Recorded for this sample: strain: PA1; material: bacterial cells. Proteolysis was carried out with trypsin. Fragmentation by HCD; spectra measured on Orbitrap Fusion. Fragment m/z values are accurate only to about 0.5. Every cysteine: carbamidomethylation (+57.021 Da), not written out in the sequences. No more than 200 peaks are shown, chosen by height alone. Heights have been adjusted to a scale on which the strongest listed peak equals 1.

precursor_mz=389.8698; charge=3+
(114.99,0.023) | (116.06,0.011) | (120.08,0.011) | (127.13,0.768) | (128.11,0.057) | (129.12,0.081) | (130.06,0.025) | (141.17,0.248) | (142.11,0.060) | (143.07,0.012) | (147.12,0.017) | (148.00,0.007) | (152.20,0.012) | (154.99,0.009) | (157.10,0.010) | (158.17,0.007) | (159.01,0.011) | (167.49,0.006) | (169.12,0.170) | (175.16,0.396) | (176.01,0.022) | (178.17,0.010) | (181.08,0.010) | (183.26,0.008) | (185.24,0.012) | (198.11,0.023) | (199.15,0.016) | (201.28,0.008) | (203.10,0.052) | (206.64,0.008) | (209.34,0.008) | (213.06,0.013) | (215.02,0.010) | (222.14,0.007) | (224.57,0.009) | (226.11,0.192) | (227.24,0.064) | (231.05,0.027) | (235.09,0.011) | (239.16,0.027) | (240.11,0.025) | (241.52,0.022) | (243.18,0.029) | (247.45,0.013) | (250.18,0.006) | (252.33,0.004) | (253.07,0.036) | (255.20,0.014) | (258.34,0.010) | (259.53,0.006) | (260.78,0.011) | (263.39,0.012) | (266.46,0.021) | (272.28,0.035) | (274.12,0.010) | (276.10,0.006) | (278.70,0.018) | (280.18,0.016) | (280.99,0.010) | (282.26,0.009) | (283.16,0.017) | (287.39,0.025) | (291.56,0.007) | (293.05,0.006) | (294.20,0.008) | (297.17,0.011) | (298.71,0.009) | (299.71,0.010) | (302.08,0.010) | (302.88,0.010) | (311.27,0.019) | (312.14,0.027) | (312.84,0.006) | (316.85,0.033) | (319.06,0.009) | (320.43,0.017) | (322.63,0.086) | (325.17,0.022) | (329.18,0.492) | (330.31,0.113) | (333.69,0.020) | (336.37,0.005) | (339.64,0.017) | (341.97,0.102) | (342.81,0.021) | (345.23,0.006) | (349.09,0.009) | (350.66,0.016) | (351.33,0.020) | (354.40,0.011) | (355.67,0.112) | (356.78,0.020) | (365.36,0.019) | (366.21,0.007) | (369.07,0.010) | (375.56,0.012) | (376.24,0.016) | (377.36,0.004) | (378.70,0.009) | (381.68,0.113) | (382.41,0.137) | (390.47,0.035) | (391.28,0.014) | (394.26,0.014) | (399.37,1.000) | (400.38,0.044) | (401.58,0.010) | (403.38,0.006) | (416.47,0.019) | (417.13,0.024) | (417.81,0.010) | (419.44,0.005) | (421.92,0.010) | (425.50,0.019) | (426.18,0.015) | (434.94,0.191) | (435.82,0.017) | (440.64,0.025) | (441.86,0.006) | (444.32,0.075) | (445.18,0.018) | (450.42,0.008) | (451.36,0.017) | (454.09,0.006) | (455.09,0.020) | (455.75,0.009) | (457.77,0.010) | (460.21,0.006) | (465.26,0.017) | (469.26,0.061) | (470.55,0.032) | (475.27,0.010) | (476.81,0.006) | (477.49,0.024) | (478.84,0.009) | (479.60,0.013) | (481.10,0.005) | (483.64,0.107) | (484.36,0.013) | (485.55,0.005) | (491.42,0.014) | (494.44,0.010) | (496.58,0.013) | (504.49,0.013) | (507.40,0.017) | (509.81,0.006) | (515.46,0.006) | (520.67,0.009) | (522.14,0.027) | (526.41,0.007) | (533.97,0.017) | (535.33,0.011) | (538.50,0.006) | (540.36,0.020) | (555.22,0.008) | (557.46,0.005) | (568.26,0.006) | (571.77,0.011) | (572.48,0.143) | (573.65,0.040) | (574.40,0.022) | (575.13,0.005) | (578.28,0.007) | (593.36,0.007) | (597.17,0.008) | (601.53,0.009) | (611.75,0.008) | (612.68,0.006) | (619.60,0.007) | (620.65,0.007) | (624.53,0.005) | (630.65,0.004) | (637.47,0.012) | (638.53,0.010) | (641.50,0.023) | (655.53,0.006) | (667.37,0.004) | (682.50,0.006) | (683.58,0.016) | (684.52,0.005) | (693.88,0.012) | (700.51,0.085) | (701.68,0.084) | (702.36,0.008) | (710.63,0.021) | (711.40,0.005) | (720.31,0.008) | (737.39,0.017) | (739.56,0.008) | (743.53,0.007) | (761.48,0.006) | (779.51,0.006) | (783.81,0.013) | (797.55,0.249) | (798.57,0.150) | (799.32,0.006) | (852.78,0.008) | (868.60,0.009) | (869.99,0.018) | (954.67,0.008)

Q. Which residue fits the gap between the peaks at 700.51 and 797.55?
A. The gap equals 97.04 and corresponds to proline (P), which has a residue mass of 97.05.

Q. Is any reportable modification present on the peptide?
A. No, none.

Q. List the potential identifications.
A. AMPAPQKDGPR
Confidence in the match: very high, 99%

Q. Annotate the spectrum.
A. 175.16 = y1 or a2, 203.10 = b2, 322.63 = y9 3+, 329.18 = y3, 341.97 = y6-H2O 2+, 399.37 = y7 2+, 434.94 = y8 2+, 444.32 = y4, 445.18 = y4 isotope, 483.64 = y9 2+, 572.48 = y5, 573.65 = y5 isotope, 700.51 = y6, 797.55 = y7, 798.57 = y7 isotope

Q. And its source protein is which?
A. Translation initiation factor IF-3 (infC, A0A1S1P1F3), residues 3 to 13.